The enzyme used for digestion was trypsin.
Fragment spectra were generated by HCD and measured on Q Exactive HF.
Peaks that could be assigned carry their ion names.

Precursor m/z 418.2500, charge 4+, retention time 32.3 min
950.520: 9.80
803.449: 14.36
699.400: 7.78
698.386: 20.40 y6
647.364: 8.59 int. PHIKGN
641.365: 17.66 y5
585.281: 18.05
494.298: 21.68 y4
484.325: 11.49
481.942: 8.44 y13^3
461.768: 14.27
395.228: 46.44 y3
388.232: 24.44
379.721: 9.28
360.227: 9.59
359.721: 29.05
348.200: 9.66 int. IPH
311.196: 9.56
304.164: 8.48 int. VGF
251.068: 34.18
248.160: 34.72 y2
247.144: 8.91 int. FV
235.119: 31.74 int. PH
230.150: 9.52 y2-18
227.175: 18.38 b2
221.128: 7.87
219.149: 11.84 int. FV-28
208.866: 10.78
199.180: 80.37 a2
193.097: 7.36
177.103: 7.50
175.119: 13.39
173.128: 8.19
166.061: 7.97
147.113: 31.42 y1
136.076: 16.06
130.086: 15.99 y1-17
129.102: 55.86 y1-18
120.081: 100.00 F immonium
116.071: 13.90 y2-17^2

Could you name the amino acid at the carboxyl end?
K, lysine.

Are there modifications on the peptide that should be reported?
None.

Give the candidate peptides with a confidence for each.
1) LIPHIKGNVGFVFTK | confident, 99%

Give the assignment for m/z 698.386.
m/z 698.386: y6, the last 6 residues (GFVFTK), charge 1+.

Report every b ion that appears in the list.
b2.

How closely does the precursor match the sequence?
Theoretical m/z 418.2502; mass error -0.4 ppm.